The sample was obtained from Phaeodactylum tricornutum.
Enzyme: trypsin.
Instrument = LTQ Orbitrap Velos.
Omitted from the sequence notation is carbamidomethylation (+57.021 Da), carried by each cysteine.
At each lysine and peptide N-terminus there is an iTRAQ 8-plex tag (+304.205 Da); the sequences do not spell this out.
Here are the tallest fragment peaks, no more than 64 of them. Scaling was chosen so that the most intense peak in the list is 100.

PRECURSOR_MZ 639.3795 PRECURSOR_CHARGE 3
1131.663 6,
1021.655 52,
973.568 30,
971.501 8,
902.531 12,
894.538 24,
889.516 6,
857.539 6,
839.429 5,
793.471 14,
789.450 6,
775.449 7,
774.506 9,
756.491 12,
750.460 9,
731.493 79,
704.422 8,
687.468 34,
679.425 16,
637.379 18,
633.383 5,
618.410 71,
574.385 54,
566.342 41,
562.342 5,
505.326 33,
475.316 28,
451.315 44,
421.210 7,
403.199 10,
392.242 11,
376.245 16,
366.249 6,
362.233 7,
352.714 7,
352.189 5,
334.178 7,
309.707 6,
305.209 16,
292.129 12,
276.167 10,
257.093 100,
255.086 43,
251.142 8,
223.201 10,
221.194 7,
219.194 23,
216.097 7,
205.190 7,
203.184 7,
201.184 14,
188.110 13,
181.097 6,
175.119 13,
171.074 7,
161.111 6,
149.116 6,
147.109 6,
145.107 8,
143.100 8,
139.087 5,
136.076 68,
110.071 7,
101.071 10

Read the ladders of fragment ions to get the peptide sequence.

For the precursor at m/z 639.3795 in charge state 3+, the neutral mass is 1915.117 Da.

Reading the y ions from the C-terminus, with water plus a proton (19.018) as the start:
y1 451.315: +432.297 = K(+304.21)
y2 566.342: +115.027 = D
y3 679.425: +113.083 = L/I
y4 793.471: +114.046 = N
From the end of the y ladder to the whole peptide (MH+): 1122.65 = a gap (residues unknown)

The b ions, taken from the N-terminus, build up from a proton (1.007):
b1 392.242: +391.235 = S with the terminal +304.21
b2 505.326: +113.084 = L/I
b3 618.410: +113.084 = L/I
b4 731.493: +113.083 = L/I

Between the cleavages of b 731.493 and y 793.471, by the precursor mass: 392.17 = a gap (residues unknown)

Sequence with mass gaps: SLLL{392.17}NLDK. L = Leu or Ile.

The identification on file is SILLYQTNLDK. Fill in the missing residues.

YQT weighs 392.170, for the gap of 392.17.
Total: 1915.124 Da calculated, 1915.117 Da from the precursor.

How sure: 99%
Explained peaks: imm Q = 101.071, imm Y = 136.076, intact tag = 305.209, b1 = 392.242, y1 = 451.315, b2 = 505.326, y2 = 566.342, b3 = 618.410, y3 = 679.425, b4 = 731.493, y4 = 793.471